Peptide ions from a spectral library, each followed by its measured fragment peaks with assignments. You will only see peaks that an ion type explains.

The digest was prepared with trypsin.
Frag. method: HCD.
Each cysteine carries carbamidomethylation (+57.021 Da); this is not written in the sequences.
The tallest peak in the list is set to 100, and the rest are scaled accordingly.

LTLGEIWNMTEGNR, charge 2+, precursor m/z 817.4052
143.117(22%) = internal LG-CO;
158.092(27%) = y1-NH3;
159.091(47%) = immonium W;
171.112(44%) = internal LG;
172.071(21%) = internal GN;
175.119(99%) = y1;
187.071(36%) = internal GE;
187.144(92%) = a2;
197.128(89%) = b2-H2O;
215.139(84%) = b2;
243.132(19%) = internal EI;
254.149(18%) = internal TLG-H2O;
272.132(13%) = y2-NH3;
272.161(31%) = internal TLG;
300.154(58%) = internal LGE;
310.211(20%) = b3-H2O;
346.182(47%) = y3;
385.245(12%) = b4;
401.205(21%) = internal TLGE;
475.227(15%) = y4;
576.270(26%) = y5;
707.317(30%) = y6;
804.336(13%) = y7-NH3;
821.355(58%) = y7;
1007.433(100%) = y8;
1120.516(40%) = y9;
1306.584(44%) = y11;
1419.662(17%) = y12
P(correct): 99%

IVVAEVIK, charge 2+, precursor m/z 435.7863
72.081(34%) = immonium V;
84.045(6%) = immonium E-H2O;
84.081(12%) = immonium K-NH3;
86.097(100%) = immonium L/I;
102.055(4%) = immonium E;
129.102(14%) = y1-H2O;
130.086(6%) = y1-NH3;
147.113(12%) = y1;
185.165(22%) = a2;
213.160(7%) = b2;
260.197(5%) = y2;
300.155(15%) = internal VAE;
359.266(2%) = y3;
399.224(6%) = internal VVAE;
559.347(3%) = y5;
658.414(4%) = y6
P(correct): 98%

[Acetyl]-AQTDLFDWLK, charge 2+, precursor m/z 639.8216
101.071(100%) = immonium Q;
114.055(69%) = b1;
120.081(40%) = immonium F;
129.102(28%) = y1-H2O;
130.086(31%) = y1-NH3;
147.112(42%) = y1;
159.091(52%) = immonium W;
201.123(14%) = internal DL-CO;
214.118(9%) = a2;
217.081(7%) = internal TD;
229.117(14%) = internal DL;
242.113(34%) = b2;
260.196(23%) = y2;
263.101(7%) = internal FD;
272.175(12%) = internal WL-CO;
274.118(8%) = internal DW-CO;
300.172(4%) = internal WL;
302.113(17%) = internal DW;
325.150(7%) = b3-H2O;
327.129(8%) = internal QTD-H2O;
330.164(7%) = internal TDL;
345.140(4%) = internal QTD;
376.186(16%) = internal DLF;
415.198(4%) = internal DWL;
446.275(19%) = y3;
449.180(13%) = internal FDW;
458.183(4%) = b4;
491.213(7%) = internal DLFD;
561.302(13%) = y4;
708.370(11%) = y5;
821.451(7%) = y6;
936.476(4%) = y7
P(correct): 99%